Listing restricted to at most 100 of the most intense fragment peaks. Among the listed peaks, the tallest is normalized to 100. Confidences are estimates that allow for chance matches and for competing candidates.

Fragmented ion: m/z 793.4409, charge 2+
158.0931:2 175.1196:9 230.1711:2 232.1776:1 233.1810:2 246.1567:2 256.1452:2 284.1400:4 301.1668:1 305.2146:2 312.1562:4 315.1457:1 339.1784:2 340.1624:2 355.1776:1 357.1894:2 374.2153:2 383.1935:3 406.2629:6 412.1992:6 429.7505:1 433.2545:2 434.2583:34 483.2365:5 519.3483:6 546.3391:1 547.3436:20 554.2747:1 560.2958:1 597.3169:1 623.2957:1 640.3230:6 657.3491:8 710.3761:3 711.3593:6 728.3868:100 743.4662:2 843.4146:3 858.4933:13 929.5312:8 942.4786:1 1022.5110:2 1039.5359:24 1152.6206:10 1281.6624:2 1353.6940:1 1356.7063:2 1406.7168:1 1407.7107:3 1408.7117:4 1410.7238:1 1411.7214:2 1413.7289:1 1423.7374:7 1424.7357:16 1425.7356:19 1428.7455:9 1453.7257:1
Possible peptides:
  (tmtpro)-EIPVDAPWQAR, 0.99
Elemental formula: C66[13C]7H113N17[15N]2O20
Theoretical neutral mass: 1584.8585 Da
Explained intensity: 77%
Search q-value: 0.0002
From protein: Amine oxidase [flavin-containing] A (Maoa, Q64133)
Protein positions: 137-147
Measured neutral mass: 1584.867 Da
Order not shown by the fragments: none
Peak assignments: y1+ = 175.1196 | y2+ = 246.1567 | y3+ = 374.2153 | y4+ = 560.2958 | y5+ = 657.3491 | y6+ = 728.3868 | y7+ = 843.4146 | y8+ = 942.4786 | y9+ = 1039.5359 | y10+ = 1152.6206 | b1+ = 434.2583 | b2+ = 547.3436 | b4+ = 743.4662 | b5+ = 858.4933 | b6+ = 929.5312 | y1-NH3+ = 158.0931 | y3-NH3+ = 357.1894 | y5-NH3+ = 640.3230 | y6-NH3+ = 711.3593 | y9-NH3+ = 1022.5110 | a1+ = 406.2629 | a2+ = 519.3483 | int PW-CO = 256.1452 | int PW = 284.1400 | int PVD = 312.1562 | int WQ = 315.1457 | int APW = 355.1776 | int PVDA = 383.1935 | int PWQ = 412.1992 | int APWQ = 483.2365 | tag ion = 305.2146

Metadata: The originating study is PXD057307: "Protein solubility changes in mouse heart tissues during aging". Organism of origin: Mus musculus. Conditions of this sample: material: heart tissue; fraction: 31. The proteins were cleaved with trypsin. The fragmentation method was HCD, and the measurements were made on Q Exactive HF.